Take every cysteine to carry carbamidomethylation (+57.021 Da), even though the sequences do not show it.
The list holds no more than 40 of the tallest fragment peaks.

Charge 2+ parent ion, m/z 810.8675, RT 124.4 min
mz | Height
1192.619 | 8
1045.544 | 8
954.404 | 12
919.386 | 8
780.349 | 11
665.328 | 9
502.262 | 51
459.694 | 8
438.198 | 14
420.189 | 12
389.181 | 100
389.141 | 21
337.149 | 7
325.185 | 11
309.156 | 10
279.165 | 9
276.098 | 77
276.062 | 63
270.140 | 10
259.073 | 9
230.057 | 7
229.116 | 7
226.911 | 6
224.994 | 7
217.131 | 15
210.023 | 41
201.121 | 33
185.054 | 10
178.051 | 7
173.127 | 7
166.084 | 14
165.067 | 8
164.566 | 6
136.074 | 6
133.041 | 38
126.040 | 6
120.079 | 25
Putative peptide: M[+15.9949]QLIYDSSLCDLF (prob. 99%)
Modified residues: oxidation on M1; Chemical formula: C71H109N15O24S2; Calculated monoisotopic mass: 1619.7211 Da; Error: -0.4 ppm; Share of listed intensity explained: 72%; Taxon: Homo sapiens; Precursor neutral mass: 1619.720 Da; Specificity: one end was not made by the enzyme
What each peak is:
166.08,y1
279.17,y2
276.10,b2
389.18,b3
502.26,b4
665.33,b5
780.35,b6
954.40,b8
259.07,b2-NH3
325.19,b3-CH4SO
173.13,internal SL-CO
201.12,internal SL
229.12,internal DL
276.06,internal CD
389.14,internal LCD
120.08,F immonium
133.04,C(cam) immonium
136.07,Y immonium

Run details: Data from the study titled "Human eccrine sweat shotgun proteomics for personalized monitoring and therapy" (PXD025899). Material from Homo sapiens was analysed. Sample conditions: run type: pooled QC. Proteins were cut into peptides with trypsin. Measured on Q Exactive Plus (HCD).